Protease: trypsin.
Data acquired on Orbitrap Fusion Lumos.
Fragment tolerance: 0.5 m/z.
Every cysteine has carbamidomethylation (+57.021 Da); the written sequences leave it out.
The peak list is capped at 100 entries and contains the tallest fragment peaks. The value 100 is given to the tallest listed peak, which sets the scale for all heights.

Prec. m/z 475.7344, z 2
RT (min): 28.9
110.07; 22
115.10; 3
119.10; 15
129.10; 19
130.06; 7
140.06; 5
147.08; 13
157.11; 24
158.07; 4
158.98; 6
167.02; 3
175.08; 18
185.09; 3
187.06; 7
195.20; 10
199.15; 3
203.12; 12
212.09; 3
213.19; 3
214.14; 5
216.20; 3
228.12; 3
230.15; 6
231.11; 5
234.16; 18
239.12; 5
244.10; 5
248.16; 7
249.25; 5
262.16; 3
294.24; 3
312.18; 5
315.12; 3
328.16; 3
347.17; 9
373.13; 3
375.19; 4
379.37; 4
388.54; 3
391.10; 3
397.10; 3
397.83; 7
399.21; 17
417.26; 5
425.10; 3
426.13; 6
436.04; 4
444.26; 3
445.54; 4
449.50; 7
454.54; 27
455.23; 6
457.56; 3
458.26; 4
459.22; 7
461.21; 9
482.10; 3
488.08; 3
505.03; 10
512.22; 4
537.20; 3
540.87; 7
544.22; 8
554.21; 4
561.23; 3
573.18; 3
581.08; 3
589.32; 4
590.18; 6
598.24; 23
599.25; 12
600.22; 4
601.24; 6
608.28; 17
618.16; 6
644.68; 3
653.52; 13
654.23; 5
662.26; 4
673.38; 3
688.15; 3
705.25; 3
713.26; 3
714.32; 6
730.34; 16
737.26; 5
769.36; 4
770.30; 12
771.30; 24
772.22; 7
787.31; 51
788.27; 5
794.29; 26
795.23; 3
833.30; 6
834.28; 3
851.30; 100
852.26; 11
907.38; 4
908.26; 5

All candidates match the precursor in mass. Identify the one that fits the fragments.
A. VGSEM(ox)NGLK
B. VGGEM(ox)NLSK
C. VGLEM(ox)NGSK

(B)
Tally of matched b and y ions: 9 for A, 13 for B and 9 for C.

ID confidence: almost certain
Marked peaks: {"147.08": "y1", "234.16": "y2", "347.17": "y3", "461.21": "y4", "608.28": "y5", "737.26": "y6", "794.29": "y7", "851.30": "y8", "157.11": "b2", "214.14": "b3", "833.30": "y8-H2O", "787.31": "b8-NH3", "129.10": "a2 or y1-H2O", "788.27": "b8-NH3 iso1", "795.23": "y7 iso1", "852.26": "y8 iso1"}